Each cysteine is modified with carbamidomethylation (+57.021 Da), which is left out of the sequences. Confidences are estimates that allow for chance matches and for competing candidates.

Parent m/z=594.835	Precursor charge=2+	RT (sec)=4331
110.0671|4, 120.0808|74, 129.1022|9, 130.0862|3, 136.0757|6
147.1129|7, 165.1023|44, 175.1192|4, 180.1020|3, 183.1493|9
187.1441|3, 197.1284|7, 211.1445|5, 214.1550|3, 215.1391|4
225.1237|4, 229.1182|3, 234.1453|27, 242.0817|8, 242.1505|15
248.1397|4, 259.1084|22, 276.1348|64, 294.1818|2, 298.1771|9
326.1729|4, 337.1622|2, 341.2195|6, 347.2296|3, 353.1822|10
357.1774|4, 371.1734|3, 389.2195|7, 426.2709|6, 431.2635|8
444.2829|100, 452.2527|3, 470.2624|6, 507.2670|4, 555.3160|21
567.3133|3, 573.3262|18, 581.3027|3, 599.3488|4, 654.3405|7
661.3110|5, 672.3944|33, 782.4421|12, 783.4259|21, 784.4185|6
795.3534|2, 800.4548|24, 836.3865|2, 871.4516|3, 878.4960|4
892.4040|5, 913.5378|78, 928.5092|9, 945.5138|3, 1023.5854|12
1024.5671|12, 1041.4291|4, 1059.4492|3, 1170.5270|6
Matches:
1. FQLQVEPISK [confident]
Matched intensity: 77%
Bond coverage: 8 of 9
Protein match: Mitochondrial thiamine pyrophosphate carrier (g.6677, A0A1B6EKN8)
Residues whose order the peaks leave open: F1-Q2
Fragment assignments: 444.28 y4, 913.54 y8, 120.08 imm(F), 276.13 b2, 672.39 y6, 234.15 y2, 800.45 y7, 259.11 b2-NH3, 783.43 y7-NH3, 555.32 y5-H2O, 573.33 y5, 242.15 internal QL, 782.44 y7-H2O, 1024.57 y9-NH3, 1023.59 y9-H2O, 129.10 y1-H2O, 298.18 internal PIS, 183.15 internal PI-CO, 389.22 b3, 147.11 y1, 426.27 y4-H2O, 470.26 internal LQVE, 341.22 internal LQV, 211.14 internal PI, 248.14 a2, 326.17 internal VEP, 357.18 internal QVE, 130.09 y1-NH3, 214.16 internal QL-CO, 347.23 y3, 229.12 internal VE

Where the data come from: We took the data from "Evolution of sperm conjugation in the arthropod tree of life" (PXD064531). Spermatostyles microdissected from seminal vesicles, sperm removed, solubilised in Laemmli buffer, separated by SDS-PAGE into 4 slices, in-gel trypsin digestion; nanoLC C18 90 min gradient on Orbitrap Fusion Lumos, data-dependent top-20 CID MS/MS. Sample details: organism: Cuerna striata; material: spermatostyles (pooled from several males); extract: SDS-PAGE gel slice, in-gel tryptic digest; fraction: gel slice 4. Digest: trypsin. These spectra were measured on Orbitrap Fusion Lumos.